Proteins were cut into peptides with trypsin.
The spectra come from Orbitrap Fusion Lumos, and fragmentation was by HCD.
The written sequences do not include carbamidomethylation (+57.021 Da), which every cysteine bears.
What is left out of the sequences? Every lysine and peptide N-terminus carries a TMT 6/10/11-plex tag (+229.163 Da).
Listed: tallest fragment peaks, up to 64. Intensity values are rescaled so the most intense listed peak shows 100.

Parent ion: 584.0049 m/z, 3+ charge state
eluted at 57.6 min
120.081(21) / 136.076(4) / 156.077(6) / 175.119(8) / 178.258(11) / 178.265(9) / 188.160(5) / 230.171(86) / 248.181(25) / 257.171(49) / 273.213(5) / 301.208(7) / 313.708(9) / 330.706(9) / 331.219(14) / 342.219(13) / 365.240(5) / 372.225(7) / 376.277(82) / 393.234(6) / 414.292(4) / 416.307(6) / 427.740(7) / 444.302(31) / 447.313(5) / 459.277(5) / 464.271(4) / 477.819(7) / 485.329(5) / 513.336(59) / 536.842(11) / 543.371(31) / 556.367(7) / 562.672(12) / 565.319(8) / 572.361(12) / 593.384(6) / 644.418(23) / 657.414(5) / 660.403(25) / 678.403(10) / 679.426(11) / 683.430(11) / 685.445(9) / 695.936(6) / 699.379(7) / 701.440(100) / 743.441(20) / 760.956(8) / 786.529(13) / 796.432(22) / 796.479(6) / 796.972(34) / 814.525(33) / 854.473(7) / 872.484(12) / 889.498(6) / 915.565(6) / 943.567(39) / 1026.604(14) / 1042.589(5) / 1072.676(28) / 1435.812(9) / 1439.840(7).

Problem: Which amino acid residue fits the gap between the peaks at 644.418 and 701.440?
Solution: The gap equals 57.022 and corresponds to glycine (G), which has a residue mass of 57.021.

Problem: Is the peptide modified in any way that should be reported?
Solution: Yes: oxidation on M8.

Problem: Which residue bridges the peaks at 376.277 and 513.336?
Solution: For a gap of 137.059, the match is histidine (H), with residue mass 137.059.

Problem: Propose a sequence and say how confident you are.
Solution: TIVTGIEM[Oxidation]FHK
Chance of being right: 99%

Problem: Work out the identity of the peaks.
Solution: 376.277 -> y1, 513.336 -> y2, 257.171 -> y2++, 660.403 -> y3, 330.706 -> y3++, 331.219 -> b1, 444.302 -> b2, 543.371 -> b3, 644.418 -> b4, 701.440 -> b5, 814.525 -> b6, 943.567 -> b7, 743.441 -> y4-CH4SO, 872.484 -> y5-CH4SO, 1042.589 -> y7-CH4SO, 683.430 -> b5-H2O, 1026.604 -> b8-CH4SO, 416.307 -> a2, 786.529 -> a6, 562.672 -> prec-CH4SO+++, 120.081 -> imm(F), 230.171 -> cleaved tag

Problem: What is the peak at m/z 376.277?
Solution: The ion observed at m/z 376.277 is y1. It represents the last residue (K), charge 1+.

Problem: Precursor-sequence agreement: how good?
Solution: The m/z should be 584.0040 in theory, so the error is +1.6 ppm.

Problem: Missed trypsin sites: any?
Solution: None.